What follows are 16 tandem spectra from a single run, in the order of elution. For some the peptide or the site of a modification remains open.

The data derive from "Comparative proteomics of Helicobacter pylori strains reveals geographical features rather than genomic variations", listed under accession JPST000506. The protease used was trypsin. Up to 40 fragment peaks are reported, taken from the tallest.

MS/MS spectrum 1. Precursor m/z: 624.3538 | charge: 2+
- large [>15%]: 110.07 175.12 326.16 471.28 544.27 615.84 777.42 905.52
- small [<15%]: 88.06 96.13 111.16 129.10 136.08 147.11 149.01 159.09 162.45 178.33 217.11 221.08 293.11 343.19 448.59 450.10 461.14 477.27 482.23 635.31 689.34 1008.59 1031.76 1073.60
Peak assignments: 136.08 is Y immonium, 159.09 is W immonium, 175.12 is y1, 326.16 is b2-NH3, 343.19 is b2, 471.28 is b3, 482.23 is y4, 615.84 is precursor-NH3++, 777.42 is y7, 905.52 is y8, 1073.60 is b9
Best hit: WRKPVVGSYR
Confidence: highly likely
Intensity explained: 43%

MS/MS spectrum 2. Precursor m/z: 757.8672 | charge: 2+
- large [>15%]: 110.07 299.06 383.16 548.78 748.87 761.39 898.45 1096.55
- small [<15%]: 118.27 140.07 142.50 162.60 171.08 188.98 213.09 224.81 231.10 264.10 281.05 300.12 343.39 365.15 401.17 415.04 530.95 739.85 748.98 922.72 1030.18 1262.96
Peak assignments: 110.07 is H immonium, 213.09 is b2-H2O, 231.10 is b2, 300.12 is b3-H2O, 401.17 is b4-H2O, 548.78 is y9++, 748.87 is precursor-H2O++, 761.39 is y6, 898.45 is y7, 1096.55 is y9
Best hit: ETSTPTHENVLMR
Confidence: highly likely
Intensity explained: 58%
Species: Helicobacter pylori

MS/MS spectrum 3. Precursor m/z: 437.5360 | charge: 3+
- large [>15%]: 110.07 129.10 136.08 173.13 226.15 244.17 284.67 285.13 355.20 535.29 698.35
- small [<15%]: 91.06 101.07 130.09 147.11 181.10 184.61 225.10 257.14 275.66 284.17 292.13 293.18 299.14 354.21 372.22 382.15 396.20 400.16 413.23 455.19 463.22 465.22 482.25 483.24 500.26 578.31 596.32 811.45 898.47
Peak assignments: 101.07 is Q immonium, 129.10 is y1-H2O, 130.09 is y1-NH3, 136.08 is Y immonium, 147.11 is y1, 463.22 is y4
Best hit: NYAQEELDSNK
Confidence: about even
Probable co-eluting peptide: KFHSLYYQPK/3 at m/z 437.57, with 244.17 is y2, 372.22 is y3, 413.23 is b3, 500.26 is b4, 535.29 is y4, 698.35 is y5, 898.47 is y7

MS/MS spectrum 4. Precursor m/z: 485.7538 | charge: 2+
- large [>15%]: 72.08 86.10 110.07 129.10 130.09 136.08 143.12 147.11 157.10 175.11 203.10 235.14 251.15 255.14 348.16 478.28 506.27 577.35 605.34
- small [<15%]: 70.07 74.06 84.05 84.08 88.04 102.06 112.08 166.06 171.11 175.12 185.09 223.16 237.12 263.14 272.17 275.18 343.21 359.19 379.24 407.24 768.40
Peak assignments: 70.07 is P immonium, 72.08 is V immonium, 74.06 is a1, 136.08 is Y immonium, 175.11 is a2, 175.12 is y1, 185.09 is b2-H2O, 203.10 is b2, 235.14 is int YV-CO, 255.14 is y2-NH3, 263.14 is int YV, 272.17 is y2, 343.21 is y3, 348.16 is b3-H2O, 506.27 is y4, 605.34 is y5, 768.40 is y6
Best hit: TTYVYAPR
Confidence: almost certain
Intensity explained: 45%

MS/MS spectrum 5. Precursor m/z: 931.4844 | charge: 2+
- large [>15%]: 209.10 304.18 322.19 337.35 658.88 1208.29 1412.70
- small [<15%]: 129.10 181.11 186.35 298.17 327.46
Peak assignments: 129.10 is y1-H2O, 181.11 is a2, 209.10 is b2, 304.18 is b3-H2O, 322.19 is b3, 1412.70 is y12
Best hit: HALKPSEVNISHEC[+57.0215]LK
Confidence: about even

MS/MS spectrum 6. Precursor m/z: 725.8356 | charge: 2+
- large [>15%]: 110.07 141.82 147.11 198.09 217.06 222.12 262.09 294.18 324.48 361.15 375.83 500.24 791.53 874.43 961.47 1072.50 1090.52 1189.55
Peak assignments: 110.07 is H immonium, 147.11 is y1, 198.09 is b2-CH4SO, 262.09 is b2, 361.15 is b3, 500.24 is y4, 874.43 is y7, 961.47 is y8, 1072.50 is y9-H2O, 1090.52 is y9
Best hit: M[+15.9949]NVESFNLDHTK
Confidence: almost certain
Intensity explained: 75%
Species: Helicobacter pylori

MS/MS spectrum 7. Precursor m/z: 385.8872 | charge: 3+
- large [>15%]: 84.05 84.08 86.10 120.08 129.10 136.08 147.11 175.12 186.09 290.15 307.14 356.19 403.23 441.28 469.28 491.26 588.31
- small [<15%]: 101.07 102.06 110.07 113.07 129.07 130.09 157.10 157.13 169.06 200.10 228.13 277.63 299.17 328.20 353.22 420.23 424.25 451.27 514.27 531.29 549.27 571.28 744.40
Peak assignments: 84.05 is Q-NH3 immonium, 86.10 is L/I immonium, 101.07 is Q immonium, 129.07 is int GA, 129.10 is a2, 157.10 is b2, 175.12 is y1, 186.09 is int GQ, 200.10 is int GAA, 228.13 is b3, 290.15 is y2, 299.17 is b4, 403.23 is y3, 441.28 is a6, 451.27 is b6-H2O, 469.28 is b6, 514.27 is y4-NH3, 531.29 is y4, 571.28 is y5-NH3, 588.31 is y5, 744.40 is y7
Best hit: VGAAIGVGQLDR
Confidence: almost certain
Intensity explained: 63%
Species: Helicobacter pylori

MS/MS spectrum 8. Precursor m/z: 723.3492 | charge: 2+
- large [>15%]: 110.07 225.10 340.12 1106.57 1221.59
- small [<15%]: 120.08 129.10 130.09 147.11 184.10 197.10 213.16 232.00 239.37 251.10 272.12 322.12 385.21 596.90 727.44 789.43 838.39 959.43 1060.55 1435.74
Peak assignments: 110.07 is H immonium, 120.08 is F immonium, 129.10 is y1-H2O, 130.09 is y1-NH3, 147.11 is y1, 197.10 is a2, 225.10 is b2, 322.12 is b3-H2O, 340.12 is b3, 1106.57 is y10, 1221.59 is y11
Best hit: SHDPSLVDEATFK
Confidence: highly likely
Intensity explained: 70%

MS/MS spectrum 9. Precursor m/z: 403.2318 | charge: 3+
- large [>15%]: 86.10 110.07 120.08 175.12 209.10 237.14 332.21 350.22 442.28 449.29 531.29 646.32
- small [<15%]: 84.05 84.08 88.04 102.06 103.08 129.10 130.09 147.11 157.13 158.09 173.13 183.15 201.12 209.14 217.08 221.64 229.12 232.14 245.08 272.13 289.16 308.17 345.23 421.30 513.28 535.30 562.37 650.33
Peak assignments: 84.05 is E-H2O immonium, 86.10 is L/I immonium, 88.04 is D immonium, 102.06 is E immonium, 110.07 is H immonium, 158.09 is y1-NH3, 175.12 is y1, 201.12 is int ID-CO, 209.14 is a2, 217.08 is int DE-CO, 229.12 is int ID, 237.14 is b2, 245.08 is int DE, 272.13 is y2-NH3, 289.16 is y2, 332.21 is b3-H2O, 350.22 is b3, 449.29 is b4, 513.28 is y4-H2O, 531.29 is y4, 562.37 is b5, 646.32 is y5
Best hit: HVLVIDEINR
Confidence: almost certain
Intensity explained: 66%
Probable co-eluting peptide: HAVINDLPLGR/3 at m/z 402.23, with 209.10 is b2, 232.14 is y2, 308.17 is b3, 345.23 is y3, 442.28 is y4, 535.30 is b5, 650.33 is b6

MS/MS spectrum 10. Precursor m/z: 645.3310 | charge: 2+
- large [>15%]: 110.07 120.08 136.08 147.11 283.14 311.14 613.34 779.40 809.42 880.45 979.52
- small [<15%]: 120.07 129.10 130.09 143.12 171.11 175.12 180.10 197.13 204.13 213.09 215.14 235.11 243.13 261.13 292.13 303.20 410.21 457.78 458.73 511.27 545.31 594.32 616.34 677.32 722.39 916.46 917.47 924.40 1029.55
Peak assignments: 120.08 is F immonium, 129.10 is y1-H2O, 130.09 is y1-NH3, 136.08 is Y immonium, 143.12 is int VA-CO, 147.11 is y1, 171.11 is int VA, 204.13 is y2, 283.14 is a2, 292.13 is int QY, 303.20 is y3, 311.14 is b2, 410.21 is b3, 594.32 is y5, 722.39 is y6, 809.42 is y7, 880.45 is y8, 979.52 is y9
Best hit: FYVASQYQVGK
Confidence: almost certain
Intensity explained: 73%
Probable co-eluting peptide: LM[+15.9949]LHYAGELAR/2 at m/z 645.34, with 175.12 is y1, 261.13 is b2, 511.27 is b4, 545.31 is y5, 616.34 is y6, 779.40 is y7, 1029.55 is y9

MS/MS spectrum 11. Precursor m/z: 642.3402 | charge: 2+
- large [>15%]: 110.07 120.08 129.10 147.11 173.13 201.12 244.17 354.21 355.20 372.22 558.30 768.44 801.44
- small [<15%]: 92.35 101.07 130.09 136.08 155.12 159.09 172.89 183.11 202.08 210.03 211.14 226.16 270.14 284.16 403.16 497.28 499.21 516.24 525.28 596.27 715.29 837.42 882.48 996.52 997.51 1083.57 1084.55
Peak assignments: 101.07 is Q immonium, 129.10 is y1-H2O, 130.09 is y1-NH3, 147.11 is y1, 159.09 is W immonium, 173.13 is a2, 183.11 is b2-H2O, 201.12 is b2, 202.08 is int SN, 211.14 is int PL, 226.16 is y2-H2O, 244.17 is y2, 270.14 is b3-H2O, 354.21 is y3-H2O, 355.20 is y3-NH3, 372.22 is y3, 403.16 is int SSNN, 499.21 is b5-NH3, 516.24 is b5, 525.28 is int PLWQ, 558.30 is y4, 596.27 is b6-NH3, 768.44 is y6, 882.48 is y7, 996.52 is y8, 1083.57 is y9
Best hit: ISSNNPLWQPK
Confidence: almost certain
Intensity explained: 77%

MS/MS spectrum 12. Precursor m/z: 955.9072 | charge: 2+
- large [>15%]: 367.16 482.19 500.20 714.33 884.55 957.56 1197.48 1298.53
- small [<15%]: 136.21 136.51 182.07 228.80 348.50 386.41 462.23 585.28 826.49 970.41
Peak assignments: 367.16 is b4-H2O, 482.19 is b5-H2O, 500.20 is b5, 714.33 is b7, 1197.48 is y10, 1298.53 is y11
Best hit: [-17.0265]-QTATDITPC[+57.0215]DYSNAENK
Confidence: about even

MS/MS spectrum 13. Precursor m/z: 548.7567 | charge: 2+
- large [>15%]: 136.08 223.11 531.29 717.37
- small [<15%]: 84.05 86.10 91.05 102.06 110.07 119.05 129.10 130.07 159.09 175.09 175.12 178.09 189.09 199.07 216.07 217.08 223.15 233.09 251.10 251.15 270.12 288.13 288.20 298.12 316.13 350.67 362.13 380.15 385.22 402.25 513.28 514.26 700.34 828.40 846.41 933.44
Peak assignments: 84.05 is E-H2O immonium, 86.10 is L/I immonium, 102.06 is E immonium, 136.08 is Y immonium, 159.09 is W immonium, 175.12 is y1, 189.09 is int SE-CO, 199.07 is int SE-H2O, 217.08 is int SE, 223.11 is a2, 233.09 is b2-H2O, 251.10 is b2, 288.13 is int EW-CO, 288.20 is y2, 298.12 is int EW-H2O, 316.13 is int EW, 350.67 is y5-NH3++, 362.13 is b3-H2O, 380.15 is b3, 385.22 is y3-NH3, 402.25 is y3, 513.28 is y4-H2O, 514.26 is y4-NH3, 531.29 is y4, 700.34 is y5-NH3, 717.37 is y5, 828.40 is y6-H2O, 846.41 is y6, 933.44 is y7
Best hit: YSEWENLR
Confidence: almost certain
Intensity explained: 88%

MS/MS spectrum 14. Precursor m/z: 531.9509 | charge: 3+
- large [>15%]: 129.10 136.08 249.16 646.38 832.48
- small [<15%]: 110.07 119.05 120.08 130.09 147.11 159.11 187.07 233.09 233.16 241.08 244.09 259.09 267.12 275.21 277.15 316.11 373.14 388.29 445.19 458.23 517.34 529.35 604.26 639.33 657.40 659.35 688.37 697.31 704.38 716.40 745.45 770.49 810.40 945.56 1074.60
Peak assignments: 129.10 is y1-H2O, 130.09 is y1-NH3, 136.08 is Y immonium, 147.11 is y1, 187.07 is int GE, 241.08 is int EE-H2O, 244.09 is int GGE, 249.16 is a2, 259.09 is int EE, 275.21 is y2, 277.15 is b2, 316.11 is int GEE, 373.14 is int GGEE, 388.29 is y3, 445.19 is int SVEE, 517.34 is y4, 646.38 is y5, 659.35 is y12++, 745.45 is y6, 832.48 is y7, 945.56 is y8, 1074.60 is y9
Best hit: YLGGEELSVEEIKK
Confidence: almost certain
Intensity explained: 79%
Species: Helicobacter pylori

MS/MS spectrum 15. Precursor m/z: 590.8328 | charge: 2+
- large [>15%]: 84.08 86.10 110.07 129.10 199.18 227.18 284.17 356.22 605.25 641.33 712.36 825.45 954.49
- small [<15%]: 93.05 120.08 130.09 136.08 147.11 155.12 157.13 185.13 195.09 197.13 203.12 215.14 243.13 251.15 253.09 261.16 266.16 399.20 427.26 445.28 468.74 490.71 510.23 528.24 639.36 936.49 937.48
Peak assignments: 84.08 is K-NH3 immonium, 86.10 is L/I immonium, 110.07 is H immonium, 129.10 is y1-H2O, 130.09 is y1-NH3, 147.11 is y1, 157.13 is int LA-CO, 185.13 is int LA, 199.18 is a2, 215.14 is int LE-CO, 227.18 is b2, 243.13 is int LE, 253.09 is int DH, 266.16 is y2-H2O, 284.17 is y2, 356.22 is b3, 399.20 is y3, 427.26 is int LELA, 468.74 is y8-H2O++, 510.23 is y4-H2O, 528.24 is y4, 641.33 is y5, 712.36 is y6, 825.45 is y7, 954.49 is y8
Best hit: LLELALEDHK
Confidence: almost certain
Intensity explained: 83%

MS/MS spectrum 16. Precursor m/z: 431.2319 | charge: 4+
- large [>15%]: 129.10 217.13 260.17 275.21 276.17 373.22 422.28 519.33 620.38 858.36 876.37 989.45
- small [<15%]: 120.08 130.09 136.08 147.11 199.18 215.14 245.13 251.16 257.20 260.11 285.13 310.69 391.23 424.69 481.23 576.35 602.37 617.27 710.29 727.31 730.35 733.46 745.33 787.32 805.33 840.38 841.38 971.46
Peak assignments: 120.08 is F immonium, 129.10 is y1-H2O, 130.09 is y1-NH3, 147.11 is y1, 215.14 is int IT, 217.13 is int PF-CO, 245.13 is int PF, 257.20 is y2-H2O, 260.11 is b2, 260.17 is y4++, 275.21 is y2, 276.17 is int FK, 285.13 is int FH, 310.69 is y5++, 373.22 is int PFK, 422.28 is y3, 519.33 is y4, 602.37 is y5-H2O, 620.38 is y5, 733.46 is y6, 787.32 is b7-H2O, 805.33 is b7, 858.36 is b8-H2O, 876.37 is b8, 989.45 is b9
Best hit: MQFHSSSALITPFKK
Confidence: almost certain
Intensity explained: 84%
Species: Helicobacter pylori